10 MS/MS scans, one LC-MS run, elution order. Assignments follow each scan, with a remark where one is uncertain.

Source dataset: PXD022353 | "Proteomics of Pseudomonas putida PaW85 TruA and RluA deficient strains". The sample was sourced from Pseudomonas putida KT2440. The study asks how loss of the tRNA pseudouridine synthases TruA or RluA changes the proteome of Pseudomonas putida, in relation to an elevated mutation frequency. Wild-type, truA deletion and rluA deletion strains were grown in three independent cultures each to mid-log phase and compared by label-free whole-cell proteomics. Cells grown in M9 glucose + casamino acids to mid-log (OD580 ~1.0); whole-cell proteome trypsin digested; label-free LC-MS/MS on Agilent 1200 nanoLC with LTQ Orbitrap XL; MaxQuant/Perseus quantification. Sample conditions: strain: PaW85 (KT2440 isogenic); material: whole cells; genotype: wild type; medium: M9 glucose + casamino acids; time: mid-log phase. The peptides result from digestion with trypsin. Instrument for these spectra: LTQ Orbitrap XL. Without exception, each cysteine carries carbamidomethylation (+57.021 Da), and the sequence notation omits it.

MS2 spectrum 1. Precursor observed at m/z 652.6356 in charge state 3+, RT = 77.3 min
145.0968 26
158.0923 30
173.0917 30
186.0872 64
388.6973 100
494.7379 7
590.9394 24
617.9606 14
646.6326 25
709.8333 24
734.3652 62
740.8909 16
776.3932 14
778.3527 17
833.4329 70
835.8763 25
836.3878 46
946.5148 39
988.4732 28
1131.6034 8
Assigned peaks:
- y7, 776.3932
- y7++, 388.6973
- y9 +PD, 988.4732
- y9++, 494.7379
- y13++, 709.8333
- y15++ +DH, 835.8763
- b2 +NA, 186.0872
- b8, 836.3878
- y4-NH3++, 173.0917
- a2, 158.0923
- p-NH3+++, 646.6326
Leading candidate: NAVDHGIEMPDEREGTGK isolated at M+1
P(correct): 50%
Competing matches: NAVDHGIEMPDEREASGK isolated at M+1 (confidence 40%)

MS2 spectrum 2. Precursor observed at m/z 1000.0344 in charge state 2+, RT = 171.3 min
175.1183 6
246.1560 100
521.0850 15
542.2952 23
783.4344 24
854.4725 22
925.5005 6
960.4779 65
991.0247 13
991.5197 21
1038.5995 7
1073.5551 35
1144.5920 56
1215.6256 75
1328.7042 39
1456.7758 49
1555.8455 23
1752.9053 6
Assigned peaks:
- y1 +R, 175.1183
- y2 +A, 246.1560
- y10, 960.4779
- y11 +L, 1073.5551
- y12 +A, 1144.5920
- y13 +A, 1215.6256
- y14 +L, 1328.7042
- y15 +Q, 1456.7758
- y16 +V, 1555.8455
- b5, 542.2952
- b7 +QL, 783.4344
- b8 +A, 854.4725
- b9 +A, 925.5005
- b10 +L, 1038.5995
- b18, 1752.9053
- p-NH3++, 991.0247
- p-NH3++ iso1, 991.5197
Leading candidate: KDAQVQLAALSEAAGLADAR isolated at M+1
P(correct): 90%
Competing matches: none close
Bond coverage: 9 of 19; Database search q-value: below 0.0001

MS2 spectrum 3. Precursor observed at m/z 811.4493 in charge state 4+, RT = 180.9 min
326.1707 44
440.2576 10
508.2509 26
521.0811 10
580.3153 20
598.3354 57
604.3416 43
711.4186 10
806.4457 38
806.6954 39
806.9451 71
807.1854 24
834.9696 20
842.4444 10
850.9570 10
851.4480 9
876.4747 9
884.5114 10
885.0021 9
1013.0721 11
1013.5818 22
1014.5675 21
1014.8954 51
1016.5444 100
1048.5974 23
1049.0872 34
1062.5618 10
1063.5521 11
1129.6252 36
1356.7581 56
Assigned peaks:
- y7, 604.3416
- y11, 1016.5444
- y12 +L, 1129.6252
- y15 +GGL, 1356.7581
- y19++, 834.9696
- y20++ +V, 884.5114
- y23++ +GTV, 1013.0721
- y24++ +A, 1048.5974
- y32+++, 1014.5675
- b17++, 850.9570
- b9-NH3++, 508.2509
- b17-NH3++, 842.4444
- p-H2O++++, 806.4457
- p-NH3++++, 806.6954
- p-NH3++++ iso1, 806.9451
- y23++ iso1, 1013.5818
- y32+++ iso1, 1014.8954
Leading candidate: QAPVKDQHQIAGTVVGALAGGLLGNQIGGGTGKK isolated at M+2
P(correct): 40%
Competing matches: QAPVKDQHQIAGTVVGAIAGGLLGNQIGGGTGKK isolated at M+2 (confidence 40%)

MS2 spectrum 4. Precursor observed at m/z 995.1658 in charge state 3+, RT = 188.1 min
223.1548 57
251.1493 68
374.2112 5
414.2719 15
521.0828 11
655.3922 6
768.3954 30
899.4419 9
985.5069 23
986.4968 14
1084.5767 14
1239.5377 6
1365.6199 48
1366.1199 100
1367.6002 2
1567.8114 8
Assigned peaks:
- y3 +AQR, 374.2112
- y6 +PAI, 655.3922
- y9 +TDN, 985.5069
- y10 +V, 1084.5767
Leading candidate: SGIDEAKNYGGFPVGGSFLVTDNPAIAQR isolated at M+3
P(correct): 55%
Competing matches: none close

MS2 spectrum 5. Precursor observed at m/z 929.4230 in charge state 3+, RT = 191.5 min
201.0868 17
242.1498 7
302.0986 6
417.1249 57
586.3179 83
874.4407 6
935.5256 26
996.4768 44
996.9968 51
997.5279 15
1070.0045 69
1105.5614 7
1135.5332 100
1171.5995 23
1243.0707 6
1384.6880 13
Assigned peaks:
- y11, 1384.6880
- y14++ +TYV, 874.4407
- y16++ +DE, 996.4768
- y17++ +F, 1070.0045
- y18++ +M, 1135.5332
- b3 +DGE, 302.0986
- b4 +D, 417.1249
Leading candidate: DGEDVMFDETYVHWVKNETDVTR isolated at M+1
P(correct): 90%
Competing matches: none close
Bond coverage: 7 of 22; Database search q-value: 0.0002

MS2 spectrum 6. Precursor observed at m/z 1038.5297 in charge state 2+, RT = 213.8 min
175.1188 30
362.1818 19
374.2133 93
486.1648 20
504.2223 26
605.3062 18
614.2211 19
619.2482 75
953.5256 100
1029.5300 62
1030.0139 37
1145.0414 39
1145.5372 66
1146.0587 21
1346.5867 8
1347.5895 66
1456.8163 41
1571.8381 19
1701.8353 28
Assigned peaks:
- y1 +R, 175.1188
- y3 +AQ, 374.2133
- y13, 1456.8163
- y14 +D, 1571.8381
- b4, 504.2223
- b5 +D, 619.2482
- b15, 1701.8353
Leading candidate: MRTDDLSLLLNSLNDAQR isolated at M+1
P(correct): 60%
Competing matches: none close

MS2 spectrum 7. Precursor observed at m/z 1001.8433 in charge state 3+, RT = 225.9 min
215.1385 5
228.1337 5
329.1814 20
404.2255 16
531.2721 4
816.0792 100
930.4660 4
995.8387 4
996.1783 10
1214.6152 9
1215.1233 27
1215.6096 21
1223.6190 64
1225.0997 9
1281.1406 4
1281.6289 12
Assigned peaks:
- y4, 404.2255
- y10++, 531.2721
- y23++, 1223.6190
- y24++ +D, 1281.1406
- b2 +TL, 215.1385
- b3 +N, 329.1814
- y23-H2O++, 1214.6152
- y23-NH3++, 1215.1233
- p-NH3+++, 995.8387
- internal LN, 228.1337
- p-NH3+++ iso1, 996.1783
Leading candidate: TLNLDPASVLFVGDDLRDIESGRDAGTR isolated at M+1
P(correct): 55%
Competing matches: none close

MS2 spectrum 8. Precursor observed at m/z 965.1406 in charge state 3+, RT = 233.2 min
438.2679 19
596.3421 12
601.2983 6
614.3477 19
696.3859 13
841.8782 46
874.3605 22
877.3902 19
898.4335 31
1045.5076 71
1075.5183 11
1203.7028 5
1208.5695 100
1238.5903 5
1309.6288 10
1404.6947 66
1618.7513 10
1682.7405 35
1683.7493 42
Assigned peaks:
- y5, 696.3859
- y7 +SD, 898.4335
- y8 +F, 1045.5076
- y9 +Y, 1208.5695
- y11 +PV, 1404.6947
- b6, 614.3477
- b6-H2O, 596.3421
Leading candidate: LVTQATPQQN(+0.98)GSFNPVYFSDQFVFR isolated at M+2
P(correct): 65%
Competing matches: LVTQATPQQNGSFN(+0.98)PVYFSDQFVFR isolated at M+2 (confidence 10%)

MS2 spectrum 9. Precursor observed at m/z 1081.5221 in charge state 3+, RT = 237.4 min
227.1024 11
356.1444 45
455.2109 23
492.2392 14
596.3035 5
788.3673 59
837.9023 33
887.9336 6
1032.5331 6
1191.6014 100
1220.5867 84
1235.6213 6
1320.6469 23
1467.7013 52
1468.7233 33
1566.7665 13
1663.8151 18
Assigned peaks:
- y6, 492.2392
- y12, 1191.6014
- y12++, 596.3035
- y13 +E, 1320.6469
- y14 +F, 1467.7013
- y15 +V, 1566.7665
- b8, 1032.5331
- b10 +GM, 1220.5867
- b13++ +PEE, 788.3673
- b14++ +V, 837.9023
- internal PE, 227.1024
- internal PEE, 356.1444
- internal PEEV, 455.2109
Leading candidate: RHFYLSIDGMPEEVVFEPLNEFVGGGSSK isolated at M+2
P(correct): 45%
Competing matches: RHFYLSIDGMPEEVVFEPLNEFVSGGGSK isolated at M+2 (confidence 45%)

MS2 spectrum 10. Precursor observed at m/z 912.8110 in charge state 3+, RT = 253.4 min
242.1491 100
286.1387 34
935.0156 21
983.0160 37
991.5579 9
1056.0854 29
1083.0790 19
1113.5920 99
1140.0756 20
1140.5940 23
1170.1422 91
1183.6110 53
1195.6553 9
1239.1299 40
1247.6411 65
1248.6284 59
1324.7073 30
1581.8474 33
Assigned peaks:
- y17++, 983.0160
- y19++ +SI, 1083.0790
- y21++ +SN, 1183.6110
- y22++ +Q, 1247.6411
- b2 +IQ, 242.1491
- y22-NH3++, 1239.1299
- internal LGD, 286.1387
Leading candidate: IQQSNSIEETLFVLTTLGDDRTVR isolated at M+1
P(correct): 40%
Competing matches: LQQSNSIEETLFVLTTLGDDRTVR isolated at M+1 (confidence 15%)